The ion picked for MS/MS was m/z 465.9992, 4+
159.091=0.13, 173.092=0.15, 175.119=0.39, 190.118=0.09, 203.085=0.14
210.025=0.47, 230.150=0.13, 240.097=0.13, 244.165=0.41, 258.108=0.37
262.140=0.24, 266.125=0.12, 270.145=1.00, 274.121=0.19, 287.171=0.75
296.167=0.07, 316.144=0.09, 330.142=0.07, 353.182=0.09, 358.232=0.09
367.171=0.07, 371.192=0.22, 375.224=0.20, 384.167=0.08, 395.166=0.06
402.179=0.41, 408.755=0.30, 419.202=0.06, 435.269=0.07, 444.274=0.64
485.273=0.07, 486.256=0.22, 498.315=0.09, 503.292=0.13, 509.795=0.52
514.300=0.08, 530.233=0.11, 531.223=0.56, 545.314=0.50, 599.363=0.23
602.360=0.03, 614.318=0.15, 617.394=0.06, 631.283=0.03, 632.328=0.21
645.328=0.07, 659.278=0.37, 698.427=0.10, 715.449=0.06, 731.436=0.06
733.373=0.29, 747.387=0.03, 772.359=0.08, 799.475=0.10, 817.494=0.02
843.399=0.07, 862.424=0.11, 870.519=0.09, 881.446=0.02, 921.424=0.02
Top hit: YTHQEIAMATVTALRR [0.99]
Modifications: none
Calculated mass: 1859.9676 Da
Mass error: +0.0 ppm
Intensity explained: 43%
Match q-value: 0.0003
From protein: Fructose-bisphosphate aldolase A (B5DGM7)
Location: 244-259
Species: Salmo salar
Annotated peaks:
159.091=0.13 (unknown), 173.092=0.15 (unknown), 175.119=0.39 (y1), 190.118=0.09 (unknown), 203.085=0.14 (unknown)
210.025=0.47 (unknown), 230.150=0.13 (unknown), 240.097=0.13 (unknown), 244.165=0.41 (unknown), 258.108=0.37 (unknown)
262.140=0.24 (unknown), 266.125=0.12 (unknown), 270.145=1.00 (unknown), 274.121=0.19 (internal AMA), 287.171=0.75 (unknown)
296.167=0.07 (unknown), 316.144=0.09 (unknown), 330.142=0.07 (b5(2+)), 353.182=0.09 (internal QEI-H2O), 358.232=0.09 (y6(2+))
367.171=0.07 (internal THQ), 371.192=0.22 (internal QEI), 375.224=0.20 (unknown), 384.167=0.08 (b3-H2O), 395.166=0.06 (internal HQE)
402.179=0.41 (b3), 408.755=0.30 (y7(2+)), 419.202=0.06 (unknown), 435.269=0.07 (y8-H2O(2+)), 444.274=0.64 (y8(2+))
485.273=0.07 (unknown), 486.256=0.22 (unknown), 498.315=0.09 (y4-NH3), 503.292=0.13 (unknown), 509.795=0.52 (y9(2+))
514.300=0.08 (unknown), 530.233=0.11 (b4), 531.223=0.56 (unknown), 545.314=0.50 (y10(2+)), 599.363=0.23 (y5-NH3)
602.360=0.03 (unknown), 614.318=0.15 (unknown), 617.394=0.06 (unknown), 631.283=0.03 (a5), 632.328=0.21 (unknown)
645.328=0.07 (unknown), 659.278=0.37 (b5), 698.427=0.10 (y6-NH3), 715.449=0.06 (unknown), 731.436=0.06 (unknown)
733.373=0.29 (unknown), 747.387=0.03 (unknown), 772.359=0.08 (b6), 799.475=0.10 (y7-NH3), 817.494=0.02 (unknown)
843.399=0.07 (b7), 862.424=0.11 (unknown), 870.519=0.09 (y8-NH3), 881.446=0.02 (unknown), 921.424=0.02 (unknown)

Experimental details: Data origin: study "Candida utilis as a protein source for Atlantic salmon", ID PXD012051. Derived from Salmo salar. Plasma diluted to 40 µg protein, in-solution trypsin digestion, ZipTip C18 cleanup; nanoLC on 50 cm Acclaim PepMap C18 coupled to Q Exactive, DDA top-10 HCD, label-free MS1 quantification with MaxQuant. Sample conditions: material: blood plasma. Digestion of the proteins employed trypsin. The instrument used was Q Exactive.